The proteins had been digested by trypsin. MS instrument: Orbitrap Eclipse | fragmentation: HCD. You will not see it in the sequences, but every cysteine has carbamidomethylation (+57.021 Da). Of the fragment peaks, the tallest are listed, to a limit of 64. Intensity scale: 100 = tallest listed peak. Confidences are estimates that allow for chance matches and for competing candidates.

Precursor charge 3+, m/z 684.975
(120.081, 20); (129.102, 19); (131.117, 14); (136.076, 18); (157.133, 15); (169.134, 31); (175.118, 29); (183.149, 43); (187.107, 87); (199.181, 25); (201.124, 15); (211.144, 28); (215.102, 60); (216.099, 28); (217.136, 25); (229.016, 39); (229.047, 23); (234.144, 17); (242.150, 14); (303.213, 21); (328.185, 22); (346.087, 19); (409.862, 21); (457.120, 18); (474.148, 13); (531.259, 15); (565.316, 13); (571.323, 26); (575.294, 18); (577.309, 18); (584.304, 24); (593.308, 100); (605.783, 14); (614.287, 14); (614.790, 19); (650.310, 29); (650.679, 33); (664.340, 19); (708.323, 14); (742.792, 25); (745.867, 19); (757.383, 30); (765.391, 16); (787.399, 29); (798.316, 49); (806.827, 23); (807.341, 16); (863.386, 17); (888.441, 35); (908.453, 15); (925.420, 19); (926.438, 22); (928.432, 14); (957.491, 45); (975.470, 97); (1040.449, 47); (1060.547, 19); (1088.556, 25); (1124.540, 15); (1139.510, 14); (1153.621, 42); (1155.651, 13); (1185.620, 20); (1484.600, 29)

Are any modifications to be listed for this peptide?
None.

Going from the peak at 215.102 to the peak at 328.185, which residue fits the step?
Subtraction gives 113.083, which matches the residue mass of leucine or isoleucine (L/I) (113.084).

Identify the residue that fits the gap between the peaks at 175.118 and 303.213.
The gap comes to 128.095. The residue that fits is lysine (K), residue mass 128.095.

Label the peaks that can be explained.
* 175.118 = y_1
* 303.213 = y_2
* 664.340 = y_5
* 765.391 = y_6
* 925.420 = y_7
* 1040.449 = y_8
* 1139.510 = y_9
* 1484.600 = y_12
* 742.792 = y_12^2
* 806.827 = y_13^2
* 215.102 = b_2
* 328.185 = b_3
* 798.316 = y_13-NH3^2
* 187.107 = a_2
* 346.087 = internal DDD
* 474.148 = internal QDDD

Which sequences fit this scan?
DVILQDDDVDCTMTEKR (prob. 99%)

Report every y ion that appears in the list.
y1, y2, y5, y6, y7, y8, y9, y12 and y13.

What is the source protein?
Protein kinase C epsilon type (PRKCE, Q02156), residues 442 to 458.

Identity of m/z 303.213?
The ion y_2 accounts for m/z 303.213: the last 2 residues (KR), charge 1+.

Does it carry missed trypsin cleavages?
1; cleavage was missed after K16.